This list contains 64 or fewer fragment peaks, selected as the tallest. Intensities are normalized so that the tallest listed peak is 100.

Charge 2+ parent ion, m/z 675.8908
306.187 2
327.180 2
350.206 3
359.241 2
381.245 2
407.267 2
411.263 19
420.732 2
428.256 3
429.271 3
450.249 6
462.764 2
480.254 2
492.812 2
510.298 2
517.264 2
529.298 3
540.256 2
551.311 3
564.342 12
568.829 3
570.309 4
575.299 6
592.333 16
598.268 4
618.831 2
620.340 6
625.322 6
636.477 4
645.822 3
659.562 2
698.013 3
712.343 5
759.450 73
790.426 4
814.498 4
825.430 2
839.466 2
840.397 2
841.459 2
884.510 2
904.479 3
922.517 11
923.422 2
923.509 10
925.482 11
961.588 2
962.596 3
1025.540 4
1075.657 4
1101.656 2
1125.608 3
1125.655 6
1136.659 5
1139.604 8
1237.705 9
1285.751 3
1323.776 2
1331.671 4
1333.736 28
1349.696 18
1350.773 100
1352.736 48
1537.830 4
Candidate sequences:
* ITK[hydroxyisobutyryl]YPVLFQR	90%
PTMs: hydroxyisobutyrylation on K3
Chemical formula: C65H103N15O16
Monoisotopic mass: 1349.7707 Da
Explained intensity: 32%
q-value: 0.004
From protein: A-kinase anchor protein 13 (Akap13, E9Q394)
Taxon: Mus musculus
Order not fixed by the main ion series: P5-L7, F8-R10
Fragment matches: y6 759.450; b3-H2O 411.263; b4 592.333; a4 564.342; y7 922.517; y9 1237.705; b4-NH3 575.299; y3 450.249; y8 1136.659; b3 429.271; y8^2+ 568.829; b7-NH3 884.510

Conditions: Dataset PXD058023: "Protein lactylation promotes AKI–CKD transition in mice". The biological source of the sample is Mus musculus. Enzyme used for proteolysis: trypsin. The mass spectrometer used for acquisition was timsTOF Pro. Processing: isotope clusters collapsed and converted to charge 1; other peaks left as measured.